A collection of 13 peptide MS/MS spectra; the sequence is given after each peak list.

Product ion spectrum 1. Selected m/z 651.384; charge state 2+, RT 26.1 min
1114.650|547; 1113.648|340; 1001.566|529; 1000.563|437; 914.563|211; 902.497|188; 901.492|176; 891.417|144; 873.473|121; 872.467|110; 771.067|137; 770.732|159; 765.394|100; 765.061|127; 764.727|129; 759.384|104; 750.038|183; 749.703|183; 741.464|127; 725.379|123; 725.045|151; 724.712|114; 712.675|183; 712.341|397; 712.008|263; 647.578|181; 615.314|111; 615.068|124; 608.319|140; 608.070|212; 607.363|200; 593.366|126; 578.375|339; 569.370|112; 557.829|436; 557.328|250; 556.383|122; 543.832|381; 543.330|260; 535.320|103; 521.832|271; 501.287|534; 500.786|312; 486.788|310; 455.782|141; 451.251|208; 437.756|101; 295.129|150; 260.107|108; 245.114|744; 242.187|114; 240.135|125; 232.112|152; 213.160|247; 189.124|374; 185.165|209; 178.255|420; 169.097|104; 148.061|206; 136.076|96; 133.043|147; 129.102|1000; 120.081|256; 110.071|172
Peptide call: KIKSVGGAC[Carbamidomethyl]VLVA
Probability correct: 0.99
Matched intensity: 22%
Bond coverage: 6 of 12
Order not shown by the fragments: K1-I2, K3-V5, G6-A8, V12-A13
Ion assignments: 133.04 immonium C(cam) | 189.12 y2+ | 242.19 b2+ | 451.25 b9++ | 500.79 b10++ | 556.38 b5+ | 557.33 b11++ | 741.46 b8+ | 901.49 b9+ | 902.50 b9+ isotope | 1000.56 b10+ | 1001.57 b10+ isotope | 1113.65 b11+

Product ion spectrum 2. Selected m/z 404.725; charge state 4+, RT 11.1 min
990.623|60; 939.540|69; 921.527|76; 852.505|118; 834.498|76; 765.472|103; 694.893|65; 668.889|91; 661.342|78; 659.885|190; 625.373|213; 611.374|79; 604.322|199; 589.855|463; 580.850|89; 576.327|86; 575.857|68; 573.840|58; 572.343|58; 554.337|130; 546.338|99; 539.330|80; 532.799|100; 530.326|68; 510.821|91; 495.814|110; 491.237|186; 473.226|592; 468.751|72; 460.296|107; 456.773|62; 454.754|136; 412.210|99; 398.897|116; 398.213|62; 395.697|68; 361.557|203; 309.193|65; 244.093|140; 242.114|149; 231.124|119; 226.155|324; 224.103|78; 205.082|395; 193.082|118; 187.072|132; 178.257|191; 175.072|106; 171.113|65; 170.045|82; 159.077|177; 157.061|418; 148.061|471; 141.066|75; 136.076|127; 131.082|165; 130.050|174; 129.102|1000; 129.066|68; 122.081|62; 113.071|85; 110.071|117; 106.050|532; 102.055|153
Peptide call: GTTPKPKRAAVAASSSS
Probability correct: 0.90
Matched intensity: 24%
Bond coverage: 7 of 16
Order not shown by the fragments: G1-T2, T3-V11
Ion assignments: 106.05 y1+ | 131.08 a2+ | 141.07 b2-H2O+ | 159.08 b2+ | 175.07 y2-H2O+ | 193.08 y2+ | 242.11 b3-H2O+ | 554.34 b11++ | 580.85 b12-H2O++ | 589.86 b12++ | 625.37 b13++ | 659.89 b14-H2O++ | 668.89 b14++

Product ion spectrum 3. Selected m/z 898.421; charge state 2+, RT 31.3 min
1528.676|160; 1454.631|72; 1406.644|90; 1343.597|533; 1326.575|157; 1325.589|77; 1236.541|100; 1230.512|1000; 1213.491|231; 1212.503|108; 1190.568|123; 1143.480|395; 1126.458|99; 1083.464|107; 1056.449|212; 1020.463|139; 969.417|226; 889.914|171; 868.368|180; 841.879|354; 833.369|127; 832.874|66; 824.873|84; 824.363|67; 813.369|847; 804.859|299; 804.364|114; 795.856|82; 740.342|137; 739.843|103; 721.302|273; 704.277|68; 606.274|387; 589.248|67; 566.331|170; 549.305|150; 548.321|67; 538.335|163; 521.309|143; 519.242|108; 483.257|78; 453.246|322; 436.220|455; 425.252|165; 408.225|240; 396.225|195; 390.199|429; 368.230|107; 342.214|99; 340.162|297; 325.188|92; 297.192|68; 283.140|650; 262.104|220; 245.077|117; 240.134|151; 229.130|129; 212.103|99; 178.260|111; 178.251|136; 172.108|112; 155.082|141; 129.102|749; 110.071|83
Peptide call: IGPGQLSSSTFDSEKNE
Probability correct: 0.99
Matched intensity: 78%
Bond coverage: 15 of 16
Order not shown by the fragments: N16-E17
Ion assignments: 155.08 internal GP | 212.10 internal GPG | 245.08 y2-NH3+ | 262.10 y2+ | 283.14 internal PGQ | 297.19 a4+ | 325.19 b4+ | 340.16 internal GPGQ | 390.20 y3+ | 396.23 internal PGQL | 425.25 a5+ | 436.22 b5-NH3+ | 453.25 b5+ | 483.26 internal PGQLS | 519.24 y4+ | 538.34 a6+ | 548.32 b6-H2O+ | 549.31 b6-NH3+ | 566.33 b6+ | 589.25 y5-NH3+ | 606.27 y5+ | 704.28 y6-NH3+ | 721.30 y6+ | 804.36 y15-H2O++ | 804.86 y15-NH3++ | 813.37 y15++ | 832.87 y16-H2O++ | 833.37 y16-NH3++ | 841.88 y16++ | 868.37 y7+ | 889.91 parent-NH3++ | 969.42 y8+ | 1056.45 y9+ | 1126.46 y10-NH3+ | 1143.48 y10+ | 1190.57 b12+ | 1212.50 y11-H2O+ | 1213.49 y11-NH3+ | 1230.51 y11+ | 1325.59 y12-H2O+ | 1326.58 y12-NH3+ | 1343.60 y12+ | 1406.64 b14+ | 1454.63 y13-NH3+ | 1528.68 y14+

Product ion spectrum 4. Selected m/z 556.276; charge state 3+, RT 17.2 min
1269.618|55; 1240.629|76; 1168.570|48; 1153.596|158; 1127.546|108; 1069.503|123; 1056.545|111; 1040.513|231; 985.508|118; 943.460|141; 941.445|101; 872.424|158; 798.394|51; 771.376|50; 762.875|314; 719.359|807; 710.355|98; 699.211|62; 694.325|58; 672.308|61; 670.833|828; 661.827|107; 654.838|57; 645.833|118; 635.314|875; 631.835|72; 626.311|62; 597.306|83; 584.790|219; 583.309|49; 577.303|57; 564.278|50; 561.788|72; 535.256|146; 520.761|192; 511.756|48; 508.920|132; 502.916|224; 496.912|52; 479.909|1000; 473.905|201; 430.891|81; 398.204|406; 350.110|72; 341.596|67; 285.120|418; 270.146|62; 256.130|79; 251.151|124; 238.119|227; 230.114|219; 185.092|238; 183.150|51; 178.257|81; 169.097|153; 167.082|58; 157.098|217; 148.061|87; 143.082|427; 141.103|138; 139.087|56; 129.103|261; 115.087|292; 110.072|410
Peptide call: AASPATVQSRQGDIHE
Probability correct: 0.99
Matched intensity: 72%
Bond coverage: 11 of 15
Order not shown by the fragments: S9-D13
Ion assignments: 110.07 immonium H | 115.09 a2+ | 141.10 internal PA-CO | 143.08 b2+ | 148.06 y1+ | 157.10 internal SP-CO | 167.08 internal SP-H2O | 169.10 internal PA | 185.09 internal SP | 230.11 b3+ | 238.12 internal ASP-H2O | 251.15 internal IH | 256.13 internal ASP | 270.15 internal PAT | 285.12 y2+ | 398.20 b5+ | 479.91 y13+++ | 508.92 y14+++ | 535.26 y9++ | 584.79 y10++ | 626.31 b13-H2O++ | 635.31 b13++ | 661.83 y12-H2O++ | 670.83 y12++ | 710.36 y13-H2O++ | 719.36 y13++ | 762.88 y14++ | 798.39 y15++ | 941.45 y8+ | 1069.50 y9+ | 1168.57 y10+ | 1269.62 b13+

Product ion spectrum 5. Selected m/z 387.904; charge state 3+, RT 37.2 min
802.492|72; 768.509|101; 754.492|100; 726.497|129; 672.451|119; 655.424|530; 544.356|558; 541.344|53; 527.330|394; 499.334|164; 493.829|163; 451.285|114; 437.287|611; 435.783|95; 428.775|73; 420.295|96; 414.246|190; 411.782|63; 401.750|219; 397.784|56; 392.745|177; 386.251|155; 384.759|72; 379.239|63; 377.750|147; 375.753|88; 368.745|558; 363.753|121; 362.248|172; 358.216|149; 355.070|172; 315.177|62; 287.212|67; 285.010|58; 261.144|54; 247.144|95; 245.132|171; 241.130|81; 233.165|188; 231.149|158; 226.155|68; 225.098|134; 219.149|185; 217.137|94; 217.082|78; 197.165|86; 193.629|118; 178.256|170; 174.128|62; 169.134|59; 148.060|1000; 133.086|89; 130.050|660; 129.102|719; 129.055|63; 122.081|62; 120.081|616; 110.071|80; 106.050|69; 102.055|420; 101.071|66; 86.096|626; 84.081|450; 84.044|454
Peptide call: TRGVLKVFLE
Probability correct: 0.99
Matched intensity: 53%
Bond coverage: 7 of 9
Order not shown by the fragments: T1-G3
Ion assignments: 84.04 immonium E-H2O | 84.08 immonium K-NH3 | 86.10 immonium L/I | 102.06 immonium E | 120.08 immonium F | 130.05 y1-H2O+ | 148.06 y1+ | 241.13 b2-NH3+ | 261.14 y2+ | 315.18 b3+ | 368.75 b7-H2O++ | 377.75 b7++ | 386.25 a4+ | 414.25 b4+ | 451.29 b8++ | 499.33 a5+ | 527.33 b5+ | 655.42 b6+ | 726.50 a7+ | 754.49 b7+

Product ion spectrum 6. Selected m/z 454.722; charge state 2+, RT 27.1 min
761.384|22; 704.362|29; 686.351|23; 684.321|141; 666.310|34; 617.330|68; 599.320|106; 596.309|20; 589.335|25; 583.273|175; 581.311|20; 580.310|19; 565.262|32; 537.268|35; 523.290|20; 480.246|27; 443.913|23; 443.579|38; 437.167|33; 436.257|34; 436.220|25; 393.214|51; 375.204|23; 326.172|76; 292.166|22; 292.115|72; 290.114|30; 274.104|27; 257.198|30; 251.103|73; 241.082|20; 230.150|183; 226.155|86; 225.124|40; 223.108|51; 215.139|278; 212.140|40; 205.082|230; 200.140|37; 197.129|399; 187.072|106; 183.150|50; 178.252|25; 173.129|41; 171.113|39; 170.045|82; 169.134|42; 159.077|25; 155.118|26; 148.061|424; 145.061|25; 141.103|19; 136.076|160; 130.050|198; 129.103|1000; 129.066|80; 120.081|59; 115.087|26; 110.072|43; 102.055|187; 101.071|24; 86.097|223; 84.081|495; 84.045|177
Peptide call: [Gln->pyro-Glu]-QITKYSGE
Probability correct: 0.99
Matched intensity: 69%
Bond coverage: 5 of 7
Order not shown by the fragments: Q1-I2, K4-Y5
Ion assignments: 84.05 a1+ | 84.08 immonium K-NH3 | 86.10 immonium L/I | 101.07 immonium Q | 102.06 immonium E | 130.05 y1-H2O+ | 136.08 immonium Y | 145.06 internal SG | 148.06 y1+ | 187.07 y2-H2O+ | 197.13 a2+ | 205.08 y2+ | 212.14 internal TK-H2O | 215.14 internal IT | 223.11 internal YS-CO | 225.12 b2+ | 230.15 internal TK | 251.10 internal YS | 274.10 y3-H2O+ | 292.12 y3+ | 292.17 internal KY | 326.17 b3+ | 375.20 internal TKY-H2O | 393.21 internal TKY | 436.22 internal KYSG | 436.26 b4-H2O+ | 437.17 y4-H2O+ | 480.25 internal TKYS | 565.26 y5-H2O+ | 583.27 y5+ | 589.34 a5+ | 599.32 b5-H2O+ | 617.33 b5+ | 666.31 y6-H2O+ | 684.32 y6+ | 686.35 b6-H2O+ | 704.36 b6+ | 761.38 b7+

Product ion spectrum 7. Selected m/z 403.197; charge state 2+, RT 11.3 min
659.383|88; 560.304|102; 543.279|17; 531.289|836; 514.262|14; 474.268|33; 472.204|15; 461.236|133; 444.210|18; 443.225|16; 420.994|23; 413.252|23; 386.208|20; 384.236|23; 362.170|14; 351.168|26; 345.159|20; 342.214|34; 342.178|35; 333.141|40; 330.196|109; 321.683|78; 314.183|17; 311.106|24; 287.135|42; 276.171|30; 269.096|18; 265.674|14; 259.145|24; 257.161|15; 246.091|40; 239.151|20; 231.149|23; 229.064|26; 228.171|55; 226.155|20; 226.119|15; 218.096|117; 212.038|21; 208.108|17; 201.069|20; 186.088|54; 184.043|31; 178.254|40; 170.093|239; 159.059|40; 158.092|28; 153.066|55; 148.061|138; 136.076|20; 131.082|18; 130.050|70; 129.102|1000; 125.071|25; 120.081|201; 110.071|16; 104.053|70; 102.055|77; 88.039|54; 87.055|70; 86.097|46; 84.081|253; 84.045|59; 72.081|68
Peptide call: NMVKNAE
Probability correct: 0.99
Matched intensity: 27%
Bond coverage: 4 of 6
Order not shown by the fragments: N1-M2, N5-A6
Ion assignments: 72.08 immonium V | 84.05 immonium E-H2O | 84.08 immonium K-NH3 | 87.06 a1+ | 102.06 immonium E | 104.05 immonium M | 130.05 y1-H2O+ | 148.06 y1+ | 218.10 a2+ | 229.06 b2-NH3+ | 246.09 b2+ | 333.14 y3+ | 345.16 b3+ | 443.23 y4-H2O+ | 444.21 y4-NH3+ | 461.24 y4+ | 543.28 y5-NH3+ | 560.30 y5+

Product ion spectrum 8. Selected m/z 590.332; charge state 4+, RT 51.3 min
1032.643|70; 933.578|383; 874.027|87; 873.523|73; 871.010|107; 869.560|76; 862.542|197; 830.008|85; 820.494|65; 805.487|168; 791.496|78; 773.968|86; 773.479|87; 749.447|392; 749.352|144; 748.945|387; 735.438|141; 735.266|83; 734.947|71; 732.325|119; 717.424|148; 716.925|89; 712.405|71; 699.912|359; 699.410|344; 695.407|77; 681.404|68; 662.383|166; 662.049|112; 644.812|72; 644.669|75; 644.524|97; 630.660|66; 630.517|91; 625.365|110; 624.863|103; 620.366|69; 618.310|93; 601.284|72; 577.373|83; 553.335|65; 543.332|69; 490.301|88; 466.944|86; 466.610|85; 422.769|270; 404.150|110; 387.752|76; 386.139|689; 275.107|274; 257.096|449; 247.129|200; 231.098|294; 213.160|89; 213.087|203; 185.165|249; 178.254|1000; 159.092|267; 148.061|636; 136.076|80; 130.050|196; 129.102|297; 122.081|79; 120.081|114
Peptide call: ASRLKSILKLDGDVLMKDVQE
Probability correct: 0.85
Not ruled out: other (0.15)
Matched intensity: 32%
Bond coverage: 7 of 20
Order not shown by the fragments: A1-L8, K9-D13, K17-D18, V19-Q20
Ion assignments: 130.05 y1-H2O+ | 148.06 y1+ | 466.61 b13+++ | 466.94 b13+++ isotope | 601.28 y5-NH3+ | 618.31 y5+ | 662.05 b18+++ | 662.38 b18+++ isotope | 699.41 b13++ | 699.91 b13++ isotope | 732.33 y6-NH3+ | 748.95 b14++ | 749.35 y6+ | 749.45 b14++ isotope | 805.49 b15++ | 869.56 b8+ | 871.01 b16++

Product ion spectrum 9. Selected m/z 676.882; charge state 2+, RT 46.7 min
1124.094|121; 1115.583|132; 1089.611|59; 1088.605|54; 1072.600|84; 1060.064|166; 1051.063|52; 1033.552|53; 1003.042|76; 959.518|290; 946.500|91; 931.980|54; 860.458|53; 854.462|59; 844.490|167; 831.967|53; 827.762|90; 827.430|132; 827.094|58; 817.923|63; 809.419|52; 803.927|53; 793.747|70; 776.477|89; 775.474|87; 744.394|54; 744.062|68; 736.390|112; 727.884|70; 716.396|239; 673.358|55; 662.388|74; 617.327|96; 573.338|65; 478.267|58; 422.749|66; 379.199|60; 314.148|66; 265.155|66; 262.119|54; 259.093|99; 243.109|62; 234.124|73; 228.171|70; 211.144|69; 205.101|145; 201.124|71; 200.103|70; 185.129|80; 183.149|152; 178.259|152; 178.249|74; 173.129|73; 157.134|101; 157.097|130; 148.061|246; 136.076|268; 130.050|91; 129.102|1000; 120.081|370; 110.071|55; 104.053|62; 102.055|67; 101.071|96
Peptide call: YSKVLAIAQNFV
Probability correct: 0.90
Matched intensity: 18%
Bond coverage: 5 of 11
Order not shown by the fragments: Y1-K3, L5-A6, A8-N10, F11-V12
Ion assignments: 101.07 immonium Q | 120.08 immonium F | 136.08 immonium Y | 265.16 y2+ | 379.20 b3+ | 478.27 b4+ | 573.34 b5-H2O+ | 662.39 b6+ | 775.47 b7+ | 1088.61 b10+ | 1089.61 b10+ isotope

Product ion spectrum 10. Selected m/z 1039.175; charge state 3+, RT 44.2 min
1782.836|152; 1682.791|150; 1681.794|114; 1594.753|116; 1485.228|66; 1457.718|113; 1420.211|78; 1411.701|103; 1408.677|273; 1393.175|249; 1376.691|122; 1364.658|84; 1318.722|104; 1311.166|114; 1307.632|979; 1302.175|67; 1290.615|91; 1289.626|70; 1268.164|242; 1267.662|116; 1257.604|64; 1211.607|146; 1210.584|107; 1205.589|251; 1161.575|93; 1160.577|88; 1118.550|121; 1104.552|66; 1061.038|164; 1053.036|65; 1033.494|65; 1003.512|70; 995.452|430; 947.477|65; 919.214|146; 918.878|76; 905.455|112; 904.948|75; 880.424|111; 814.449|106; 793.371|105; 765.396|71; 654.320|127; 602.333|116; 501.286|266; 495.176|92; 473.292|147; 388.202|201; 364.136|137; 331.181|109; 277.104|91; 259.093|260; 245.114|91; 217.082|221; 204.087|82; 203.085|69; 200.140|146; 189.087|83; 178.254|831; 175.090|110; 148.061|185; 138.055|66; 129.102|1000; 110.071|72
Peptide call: MAKGITYDDPIKTSWTPPRYVLSMSEE
Probability correct: 0.99
Matched intensity: 69%
Bond coverage: 21 of 26
Order not shown by the fragments: M1-A2, P10-I11, P18-Y20, V21-L22
Ion assignments: 148.06 y1+ | 175.09 a2+ | 189.09 internal TS | 200.14 internal AK | 203.09 b2+ | 217.08 internal SE | 259.09 y2-H2O+ | 277.10 y2+ | 331.18 b3+ | 364.14 y3+ | 388.20 b4+ | 473.29 a5+ | 495.18 y4+ | 501.29 b5+ | 602.33 b6+ | 654.32 y11++ | 765.40 b7+ | 880.42 b8+ | 904.95 b16++ | 905.46 b16++ isotope | 995.45 b9+ | 1003.51 y17-H2O++ | 1033.49 parent-NH3+++ | 1061.04 y18++ | 1118.55 y19++ | 1161.58 b20++ | 1205.59 b11+ | 1210.58 y10+ | 1257.60 y21++ | 1267.66 b22++ | 1268.16 b22++ isotope | 1289.63 y11-H2O+ | 1290.62 y11-NH3+ | 1302.18 b23-H2O++ | 1307.63 y11+ | 1311.17 b23++ | 1364.66 y23++ | 1376.69 b24++ | 1393.18 y24++ | 1408.68 y12+ | 1411.70 b25-NH3++ | 1420.21 b25++ | 1594.75 y13+ | 1681.79 y14+ | 1682.79 y14+ isotope | 1782.84 y15+

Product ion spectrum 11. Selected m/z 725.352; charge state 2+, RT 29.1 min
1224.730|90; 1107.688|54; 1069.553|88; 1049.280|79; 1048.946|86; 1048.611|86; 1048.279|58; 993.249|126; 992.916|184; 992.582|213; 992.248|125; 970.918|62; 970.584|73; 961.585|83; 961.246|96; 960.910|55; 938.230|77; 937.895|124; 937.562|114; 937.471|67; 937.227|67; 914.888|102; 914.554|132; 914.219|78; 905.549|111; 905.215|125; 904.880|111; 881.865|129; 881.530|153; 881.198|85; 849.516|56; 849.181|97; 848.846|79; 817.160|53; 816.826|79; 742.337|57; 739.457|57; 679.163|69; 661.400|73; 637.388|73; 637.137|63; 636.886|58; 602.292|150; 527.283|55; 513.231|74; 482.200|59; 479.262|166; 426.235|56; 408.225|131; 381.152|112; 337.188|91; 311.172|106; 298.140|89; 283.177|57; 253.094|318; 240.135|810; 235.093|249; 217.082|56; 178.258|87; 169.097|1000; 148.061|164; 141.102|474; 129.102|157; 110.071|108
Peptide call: DHQTLLSAAHEVE
Probability correct: 0.90
Matched intensity: 14%
Bond coverage: 7 of 12
Order not shown by the fragments: D1-H2, S7-A9, H10-E11
Ion assignments: 110.07 immonium H | 148.06 y1+ | 253.09 b2+ | 381.15 b3+ | 482.20 b4+ | 513.23 y4+ | 602.29 b11++ | 742.34 y7+ | 937.47 b9+ | 1069.55 y10+

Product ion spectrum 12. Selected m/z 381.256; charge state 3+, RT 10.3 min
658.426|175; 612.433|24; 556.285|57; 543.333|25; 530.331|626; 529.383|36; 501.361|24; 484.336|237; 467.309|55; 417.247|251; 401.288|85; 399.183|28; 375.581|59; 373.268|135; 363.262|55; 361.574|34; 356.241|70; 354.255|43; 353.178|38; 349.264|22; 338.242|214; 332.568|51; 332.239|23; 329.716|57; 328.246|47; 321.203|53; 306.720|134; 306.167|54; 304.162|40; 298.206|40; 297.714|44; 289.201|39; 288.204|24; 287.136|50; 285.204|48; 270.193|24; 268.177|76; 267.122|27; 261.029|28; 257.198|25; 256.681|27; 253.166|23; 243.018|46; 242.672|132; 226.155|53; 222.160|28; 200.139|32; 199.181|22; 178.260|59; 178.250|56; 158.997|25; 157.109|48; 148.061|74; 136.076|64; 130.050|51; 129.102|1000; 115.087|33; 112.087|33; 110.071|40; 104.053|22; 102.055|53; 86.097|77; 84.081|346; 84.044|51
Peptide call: RKAKKLIRE
Probability correct: 0.99
Matched intensity: 55%
Bond coverage: 7 of 8
Order not shown by the fragments: R1-K2
Ion assignments: 84.04 immonium E-H2O | 84.08 immonium K-NH3 | 86.10 immonium L/I | 102.06 immonium E | 112.09 immonium R-NH3 | 130.05 y1-H2O+ | 148.06 y1+ | 200.14 internal KA | 242.67 b4++ | 257.20 internal KK | 268.18 b2-NH3+ | 270.19 internal IR | 285.20 b2+ | 287.14 y2-NH3+ | 297.71 b5-H2O++ | 298.21 b5-NH3++ | 304.16 y2+ | 306.72 b5++ | 321.20 y5-NH3++ | 328.25 a3+ | 329.72 y5++ | 354.26 b6-H2O++ | 356.24 b3+ | 363.26 b6++ | 375.58 parent-NH3+++ | 417.25 y3+ | 467.31 b4-NH3+ | 484.34 b4+ | 530.33 y4+ | 612.43 b5+ | 658.43 y5+

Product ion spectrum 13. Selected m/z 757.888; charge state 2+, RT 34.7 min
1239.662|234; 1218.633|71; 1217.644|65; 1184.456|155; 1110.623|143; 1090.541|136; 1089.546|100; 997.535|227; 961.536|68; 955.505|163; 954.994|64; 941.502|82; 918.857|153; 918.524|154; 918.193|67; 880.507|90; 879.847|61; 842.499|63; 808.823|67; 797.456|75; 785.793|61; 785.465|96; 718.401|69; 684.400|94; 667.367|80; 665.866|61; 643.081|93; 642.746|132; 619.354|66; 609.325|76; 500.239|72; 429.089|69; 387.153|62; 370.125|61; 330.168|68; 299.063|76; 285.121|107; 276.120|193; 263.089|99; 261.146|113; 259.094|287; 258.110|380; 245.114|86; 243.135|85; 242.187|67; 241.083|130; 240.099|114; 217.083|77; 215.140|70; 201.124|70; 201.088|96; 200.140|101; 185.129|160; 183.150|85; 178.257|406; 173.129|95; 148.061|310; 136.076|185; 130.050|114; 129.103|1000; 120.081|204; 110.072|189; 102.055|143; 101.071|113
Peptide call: AKIGQLEEQLEQE
Probability correct: 0.90
Matched intensity: 28%
Bond coverage: 5 of 12
Order not shown by the fragments: A1-K2, I3-Q9
Ion assignments: 101.07 immonium Q | 102.06 immonium E | 130.05 y1-H2O+ | 148.06 y1+ | 200.14 b2+ | 258.11 y2-H2O+ | 259.09 y2-NH3+ | 276.12 y2+ | 387.15 y3-H2O+ | 500.24 y4-H2O+ | 997.54 b9+ | 1110.62 b10+ | 1239.66 b11+

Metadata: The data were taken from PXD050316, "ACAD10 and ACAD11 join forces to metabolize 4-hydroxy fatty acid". Sample species: Homo sapiens. Sample details: material: cell lysate affinity pull-down; extract: anti-HA pull-down. The proteins were cleaved with Glu-C. These are HCD spectra acquired on Orbitrap Fusion Lumos.